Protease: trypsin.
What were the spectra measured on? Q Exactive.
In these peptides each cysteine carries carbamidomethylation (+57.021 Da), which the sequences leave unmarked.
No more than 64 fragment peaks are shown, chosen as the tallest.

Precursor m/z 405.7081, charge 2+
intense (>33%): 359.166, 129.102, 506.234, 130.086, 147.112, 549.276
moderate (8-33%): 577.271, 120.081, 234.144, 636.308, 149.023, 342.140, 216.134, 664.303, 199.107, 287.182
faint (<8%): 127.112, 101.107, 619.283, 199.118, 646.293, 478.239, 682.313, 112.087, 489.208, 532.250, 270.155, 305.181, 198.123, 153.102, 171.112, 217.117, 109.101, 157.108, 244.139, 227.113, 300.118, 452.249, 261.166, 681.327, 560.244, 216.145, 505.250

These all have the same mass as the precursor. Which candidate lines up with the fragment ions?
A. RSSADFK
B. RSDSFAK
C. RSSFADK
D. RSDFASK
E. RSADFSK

D (RSDFASK).

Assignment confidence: 0.99
Assignments: {"101.107": "imm. K", "112.087": "imm. R-NH3", "120.081": "imm. F", "129.102": "y(1)-H2O", "130.086": "y(1)-NH3", "147.112": "y(1)", "216.134": "y(2)-H2O", "216.145": "a(2)", "217.117": "y(2)-NH3", "227.113": "b(2)-NH3", "234.144": "y(2)", "244.139": "b(2)", "305.181": "y(3)", "342.140": "b(3)-NH3", "359.166": "b(3)", "452.249": "y(4)", "478.239": "a(4)", "489.208": "b(4)-NH3", "506.234": "b(4)", "549.276": "a(5)", "560.244": "b(5)-NH3", "577.271": "b(5)", "636.308": "a(6)", "646.293": "b(6)-H2O", "664.303": "b(6)"}